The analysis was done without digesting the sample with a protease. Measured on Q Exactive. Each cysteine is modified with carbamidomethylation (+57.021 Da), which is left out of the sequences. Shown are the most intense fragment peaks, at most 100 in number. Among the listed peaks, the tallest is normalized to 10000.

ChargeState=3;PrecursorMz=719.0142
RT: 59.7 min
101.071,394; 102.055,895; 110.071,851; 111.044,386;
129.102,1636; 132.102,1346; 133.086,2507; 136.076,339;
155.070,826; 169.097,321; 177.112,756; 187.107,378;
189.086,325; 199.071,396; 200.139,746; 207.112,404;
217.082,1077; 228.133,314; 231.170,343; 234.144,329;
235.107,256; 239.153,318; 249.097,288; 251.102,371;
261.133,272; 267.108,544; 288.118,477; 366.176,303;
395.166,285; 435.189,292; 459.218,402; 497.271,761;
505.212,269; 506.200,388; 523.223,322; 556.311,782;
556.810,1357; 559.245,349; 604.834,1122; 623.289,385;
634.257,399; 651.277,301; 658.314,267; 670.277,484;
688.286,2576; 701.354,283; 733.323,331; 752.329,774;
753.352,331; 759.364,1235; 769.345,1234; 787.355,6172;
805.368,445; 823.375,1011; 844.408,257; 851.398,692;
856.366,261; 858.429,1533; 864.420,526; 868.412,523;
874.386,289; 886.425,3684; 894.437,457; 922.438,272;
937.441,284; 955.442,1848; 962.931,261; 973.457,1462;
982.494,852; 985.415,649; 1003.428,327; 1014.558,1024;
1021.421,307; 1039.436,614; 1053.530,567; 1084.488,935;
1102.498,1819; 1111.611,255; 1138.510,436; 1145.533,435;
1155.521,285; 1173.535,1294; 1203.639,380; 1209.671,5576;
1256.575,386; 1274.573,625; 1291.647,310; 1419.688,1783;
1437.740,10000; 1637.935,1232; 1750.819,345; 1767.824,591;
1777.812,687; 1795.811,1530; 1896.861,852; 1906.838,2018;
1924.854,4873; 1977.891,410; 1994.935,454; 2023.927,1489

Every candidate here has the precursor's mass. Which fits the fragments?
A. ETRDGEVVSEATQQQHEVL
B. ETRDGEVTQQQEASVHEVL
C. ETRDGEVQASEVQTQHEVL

Candidate A.

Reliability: very strong
Explained peaks:
b7: 787.355
b17: 1924.854
b8: 886.425
b6: 688.286
b17-H2O: 1906.838
b9-H2O: 955.442
b10: 1102.498
a8: 858.429
b16: 1795.811
b18: 2023.927
b9: 973.457
y1: 132.102
b11: 1173.535
a7: 759.364
b7-H2O: 769.345
int(SE): 217.082
b10-H2O: 1084.488
a1: 102.055
y8: 982.494
a17: 1896.861
immonium H: 110.071
y4: 497.271
b16-H2O: 1777.812
b12: 1274.573
a16: 1767.824
y9: 1053.530
int(HE): 267.108
y7-NH3: 864.420
b8-H2O: 868.412
b6-H2O: 670.277
int(SEA): 288.118
a11: 1145.533
int(SE-H2O): 199.071
immonium Q: 101.071
b12-H2O: 1256.575
int(VS): 187.107
b5: 559.245
y16-H2O: 1750.819
y2: 231.170
int(SE-CO): 189.086
int(QQHE): 523.223
int(VS-H2O): 169.097
int(HEV): 366.176
int(HE-H2O): 249.097
int(QHE): 395.166
b11-H2O: 1155.521
b17++: 962.931